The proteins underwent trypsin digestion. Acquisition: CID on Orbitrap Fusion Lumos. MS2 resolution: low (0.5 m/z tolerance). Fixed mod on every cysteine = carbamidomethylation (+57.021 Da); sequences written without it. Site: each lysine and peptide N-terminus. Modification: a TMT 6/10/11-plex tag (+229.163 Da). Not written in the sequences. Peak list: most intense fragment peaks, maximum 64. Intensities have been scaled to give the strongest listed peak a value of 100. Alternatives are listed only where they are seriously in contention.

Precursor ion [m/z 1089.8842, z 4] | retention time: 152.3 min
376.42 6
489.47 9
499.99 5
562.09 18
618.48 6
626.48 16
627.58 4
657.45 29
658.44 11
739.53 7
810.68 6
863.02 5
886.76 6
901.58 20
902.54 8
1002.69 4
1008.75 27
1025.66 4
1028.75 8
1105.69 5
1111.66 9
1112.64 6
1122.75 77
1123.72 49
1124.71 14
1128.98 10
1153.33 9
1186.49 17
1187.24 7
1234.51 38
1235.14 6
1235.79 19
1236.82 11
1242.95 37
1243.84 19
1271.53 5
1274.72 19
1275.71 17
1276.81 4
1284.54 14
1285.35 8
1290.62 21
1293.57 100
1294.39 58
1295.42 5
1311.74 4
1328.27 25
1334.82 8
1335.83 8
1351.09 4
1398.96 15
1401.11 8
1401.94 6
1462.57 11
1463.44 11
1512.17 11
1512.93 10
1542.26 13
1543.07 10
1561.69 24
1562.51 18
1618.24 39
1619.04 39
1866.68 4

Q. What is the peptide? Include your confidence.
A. LAQDPFPLYPGEVLEKDITPLQVVLPNTALHLK - 99%

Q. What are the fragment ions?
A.
y(1) 376.42
y(2) 489.47
b(7)^2 499.99
y(8)^2 562.09
y(9)^2 618.48
y(3) 626.48
y(3) isotope 627.58
b(4) 657.45
b(4) isotope 658.44
y(4) 739.53
y(5) 810.68
y(14)^2 886.76
b(6) 901.58
b(6) isotope 902.54
y(7)-NH3 1008.75
y(7) 1025.66
y(8)-NH3 1105.69
b(8) 1111.66
b(8) isotope 1112.64
y(8) 1122.75
y(8) isotope 1123.72
b(16)^2 1128.98
b(17)^2 1186.49
y(29)^3 or b(18)-NH3^2 1234.51
y(9) 1235.79
y(9) isotope 1236.82
b(18)^2 1242.95
b(9) 1274.72
b(9) isotope 1275.71
b(19)^2 1293.57
y(10) 1334.82
y(10) isotope 1335.83
y(20)^2 1351.09
b(22)^2 1462.57
b(23)^2 1512.17
y(24)^2 1542.26
b(24)^2 1561.69
b(25)^2 1618.24

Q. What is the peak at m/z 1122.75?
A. Peak at m/z 1122.75, assigned y(8): the last 8 residues (PNTALHLK), charge 1+.

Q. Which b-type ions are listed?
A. b4, b6, b7, b8, b9, b16, b17, b18, b19, b22, b23, b24 and b25.

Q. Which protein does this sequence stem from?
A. Major vault protein (MVP, Q14764), residues 92 to 124.

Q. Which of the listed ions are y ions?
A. y1, y2, y3, y4, y5, y7, y8, y9, y10, y14, y20 and y24.